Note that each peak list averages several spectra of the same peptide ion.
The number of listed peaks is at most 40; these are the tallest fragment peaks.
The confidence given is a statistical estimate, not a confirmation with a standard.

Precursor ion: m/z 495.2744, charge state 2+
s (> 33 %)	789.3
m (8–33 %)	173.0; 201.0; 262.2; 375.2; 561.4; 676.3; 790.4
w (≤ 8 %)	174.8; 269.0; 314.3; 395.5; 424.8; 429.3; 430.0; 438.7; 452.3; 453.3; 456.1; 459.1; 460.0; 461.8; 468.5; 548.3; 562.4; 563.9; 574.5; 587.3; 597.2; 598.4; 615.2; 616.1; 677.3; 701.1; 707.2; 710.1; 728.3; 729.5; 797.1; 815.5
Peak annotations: 173.0 -> a2, 201.0 -> b2, 262.2 -> y2, 314.3 -> b3, 375.2 -> y3, 429.3 -> b4, 561.4 -> y4, 562.4 -> y4 iso1, 587.3 -> a5, 597.2 -> b5-H2O, 615.2 -> b5, 616.1 -> b5 iso1, 676.3 -> y5, 677.3 -> y5 iso1, 728.3 -> b6, 789.3 -> y6, 790.4 -> y6 iso1, 815.5 -> b7
Possible sequences: {"SILDWISR": "firm"}
Modified residues: none
Monoisotopic mass: 988.5342 Da
Explained intensity: 84%

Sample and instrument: Organism: Schizosaccharomyces pombe. Fragmentation method: CID. Fragment masses are of low resolution, good to about 0.5 m/z.